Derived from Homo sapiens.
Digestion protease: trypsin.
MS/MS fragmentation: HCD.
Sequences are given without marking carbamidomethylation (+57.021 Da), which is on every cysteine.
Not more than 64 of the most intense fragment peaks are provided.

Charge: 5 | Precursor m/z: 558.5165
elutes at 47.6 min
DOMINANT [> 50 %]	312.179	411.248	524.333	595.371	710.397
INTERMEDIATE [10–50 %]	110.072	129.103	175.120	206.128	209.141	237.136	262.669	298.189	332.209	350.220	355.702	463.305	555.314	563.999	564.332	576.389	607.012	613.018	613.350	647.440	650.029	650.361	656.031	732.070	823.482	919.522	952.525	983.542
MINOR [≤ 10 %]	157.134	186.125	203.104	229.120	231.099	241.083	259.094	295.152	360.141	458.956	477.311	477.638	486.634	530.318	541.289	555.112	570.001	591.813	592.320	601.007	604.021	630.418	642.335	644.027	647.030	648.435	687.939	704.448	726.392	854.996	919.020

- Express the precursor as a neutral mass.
  2787.546 Da; that is (m/z − 1.00728) times 5.

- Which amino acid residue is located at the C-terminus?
  The residue is arginine (R).

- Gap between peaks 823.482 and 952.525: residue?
  A residue mass of 129.043, that of glutamate (E), matches the observed gap of 129.043.

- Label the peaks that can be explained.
  175.120 (y(1)), 312.179 (y(2)), 411.248 (y(3)), 206.128 (y(3)²⁺), 524.333 (y(4)), 262.669 (y(4)²⁺), 595.371 (y(5)), 298.189 (y(5)²⁺), 710.397 (y(6)), 355.702 (y(6)²⁺), 823.482 (y(7)), 952.525 (y(8)), 541.289 (y(9)²⁺), 591.813 (y(10)²⁺), 642.335 (y(11)²⁺), 237.136 (b(2)), 350.220 (b(3)), 463.305 (b(4)), 576.389 (b(5)), 704.448 (b(7)), 630.418 (b(12)²⁺), 458.956 (b(13)³⁺), 570.001 (b(16)³⁺), 919.020 (b(17)²⁺), 613.018 (b(17)³⁺), 983.542 (b(18)²⁺), 656.031 (b(18)³⁺), 732.070 (b(20)³⁺), 295.152 (y(2)-NH3), 332.209 (b(3)-H2O), 209.141 (a(2)), 555.112 (parent-NH3⁵⁺), 186.125 (GK internal), 203.104 (TT internal), 229.120 (ID internal), 231.099 (TE internal), 241.083 (EE-H2O internal), 259.094 (EE internal), 360.141 (TEE internal), 110.072 (imm. H), 555.314 (parent-NH3⁵⁺+i), 592.320 (y(10)²⁺+i), 613.350 (b(17)³⁺+i), 919.522 (b(17)²⁺+i)

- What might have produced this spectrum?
  HVLLLAGKSLKVDMTTEEIDALVHR
Posterior probability: 99%
Alternatives: none in contention

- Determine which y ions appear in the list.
  y1, y2, y3, y4, y5, y6, y7, y8, y9, y10 and y11.

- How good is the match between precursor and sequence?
  Computed m/z 558.5136, giving +5.2 ppm error.